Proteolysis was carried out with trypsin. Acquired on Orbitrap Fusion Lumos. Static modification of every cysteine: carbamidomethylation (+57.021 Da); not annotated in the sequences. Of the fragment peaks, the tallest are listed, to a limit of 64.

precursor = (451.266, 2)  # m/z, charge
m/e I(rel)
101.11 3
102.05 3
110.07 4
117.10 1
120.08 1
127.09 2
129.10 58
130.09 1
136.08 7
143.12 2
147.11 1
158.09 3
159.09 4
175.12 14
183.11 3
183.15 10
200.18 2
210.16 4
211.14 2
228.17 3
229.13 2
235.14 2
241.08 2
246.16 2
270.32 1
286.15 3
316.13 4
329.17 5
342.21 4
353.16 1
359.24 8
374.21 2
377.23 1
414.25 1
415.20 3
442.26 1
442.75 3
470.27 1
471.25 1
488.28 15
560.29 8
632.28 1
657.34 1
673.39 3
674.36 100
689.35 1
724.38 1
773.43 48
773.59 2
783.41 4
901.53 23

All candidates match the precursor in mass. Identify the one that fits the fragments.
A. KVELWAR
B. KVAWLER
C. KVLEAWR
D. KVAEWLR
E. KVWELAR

Answer: E

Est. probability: 0.99
Fragment ions: a1 (101.11), E immonium (102.05), y1-NH3 (158.09), W immonium (159.09), y1 (175.12), a2 (200.18), b2-H2O (210.16), b2-NH3 (211.14), b2 (228.17), y2-NH3 (229.13), y2 (246.16), internal VW (286.15), internal WE (316.13), y5-NH3^2+ (329.17), y3-NH3 (342.21), y3 (359.24), b3 (414.25), internal VWE (415.20), p-H2O^2+ (442.26), p-NH3^2+ (442.75), y4-H2O (470.27), y4-NH3 (471.25), y4 (488.28), y5-NH3 (657.34), y5 (674.36), y6 (773.43), p (901.53)